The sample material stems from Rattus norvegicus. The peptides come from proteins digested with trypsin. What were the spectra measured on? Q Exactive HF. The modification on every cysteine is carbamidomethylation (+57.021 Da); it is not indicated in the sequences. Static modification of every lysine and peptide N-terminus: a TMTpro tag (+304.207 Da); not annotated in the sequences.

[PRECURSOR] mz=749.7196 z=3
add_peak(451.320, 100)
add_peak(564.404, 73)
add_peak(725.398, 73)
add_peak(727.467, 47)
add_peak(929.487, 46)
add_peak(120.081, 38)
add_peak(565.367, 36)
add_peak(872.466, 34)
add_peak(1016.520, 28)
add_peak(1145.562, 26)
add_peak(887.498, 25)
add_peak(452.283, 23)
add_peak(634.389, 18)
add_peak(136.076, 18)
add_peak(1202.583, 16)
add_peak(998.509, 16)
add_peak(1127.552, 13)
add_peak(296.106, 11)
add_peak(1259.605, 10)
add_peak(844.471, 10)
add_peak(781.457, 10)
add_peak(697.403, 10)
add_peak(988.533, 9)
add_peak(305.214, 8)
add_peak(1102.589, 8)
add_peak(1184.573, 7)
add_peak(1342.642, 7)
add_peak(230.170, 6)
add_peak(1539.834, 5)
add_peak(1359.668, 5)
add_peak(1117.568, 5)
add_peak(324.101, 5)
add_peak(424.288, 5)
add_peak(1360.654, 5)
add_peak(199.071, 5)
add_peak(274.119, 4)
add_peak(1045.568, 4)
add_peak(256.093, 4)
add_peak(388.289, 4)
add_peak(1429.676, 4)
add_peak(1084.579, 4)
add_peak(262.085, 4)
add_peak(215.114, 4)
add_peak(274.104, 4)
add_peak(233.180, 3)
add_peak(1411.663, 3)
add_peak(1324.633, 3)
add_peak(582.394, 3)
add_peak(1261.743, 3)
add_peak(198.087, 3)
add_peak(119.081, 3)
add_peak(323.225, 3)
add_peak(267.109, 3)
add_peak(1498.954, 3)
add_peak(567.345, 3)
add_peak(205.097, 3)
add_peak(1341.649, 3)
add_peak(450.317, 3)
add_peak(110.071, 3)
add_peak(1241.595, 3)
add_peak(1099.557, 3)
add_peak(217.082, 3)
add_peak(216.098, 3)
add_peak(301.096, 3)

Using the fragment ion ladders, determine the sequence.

With a charge of 3+, the precursor at m/z 749.7196 amounts to 2246.137 Da as a neutral molecule.

y ladder as read from the C-terminus, with water plus a proton (19.018) as the base:
y1 451.320: +432.302 = K(+304.21)
y2 564.404: +113.084 = L/I
y3 727.467: +163.063 = Y
y4 887.498: +160.031 = C(+57.02)
y6 1045.568: +158.070 = possibly A + S, or G + T
y7 1102.589: +57.021 = G
Gap from the last y ion to MH+: 1144.56 = a stretch of undetermined residues

b ions: N-terminus first, starting mass one proton (1.007):
b1 452.283: +451.276 = F with the terminal +304.21
b2 565.367: +113.084 = L/I
b3 725.398: +160.031 = C(+57.02)
b4 872.466: +147.068 = F
b5 929.487: +57.021 = G
b6 1016.520: +87.033 = S
b7 1145.562: +129.042 = E
b8 1202.583: +57.021 = G
b9 1259.605: +57.022 = G
b10 1360.654: +101.049 = T

matched_peptide = FLCFGSEGGTCYIK; calculated_mass = 2246.136 Da. Telling L from I takes more than these masses.

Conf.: 0.99
Peaks accounted for: 451.320 [y1+]; 564.404 [y2+]; 727.467 [y3+]; 887.498 [y4+]; 1045.568 [y6+]; 1102.589 [y7+]; 452.283 [b1+]; 565.367 [b2+]; 725.398 [b3+]; 872.466 [b4+]; 929.487 [b5+]; 1016.520 [b6+]; 1145.562 [b7+]; 1202.583 [b8+]; 1259.605 [b9+]; 1360.654 [b10+]; 1084.579 [y7-H2O+]; 998.509 [b6-H2O+]; 1127.552 [b7-H2O+]; 1184.573 [b8-H2O+]; 1241.595 [b9-H2O+]; 1342.642 [b10-H2O+]; 424.288 [a1+]; 697.403 [a3+]; 844.471 [a4+]; 1117.568 [a7+]; 198.087 [int. GGT-H2O]; 199.071 [int. SE-H2O]; 205.097 [int. FG]; 216.098 [int. GGT]; 217.082 [int. SE]; 256.093 [int. GSE-H2O]; 262.085 [int. TC]; 274.104 [int. GSE]; 296.106 [int. CY-CO]; 324.101 [int. CY]; 120.081 [imm(F)]; 136.076 [imm(Y)]; 305.214 [whole tag]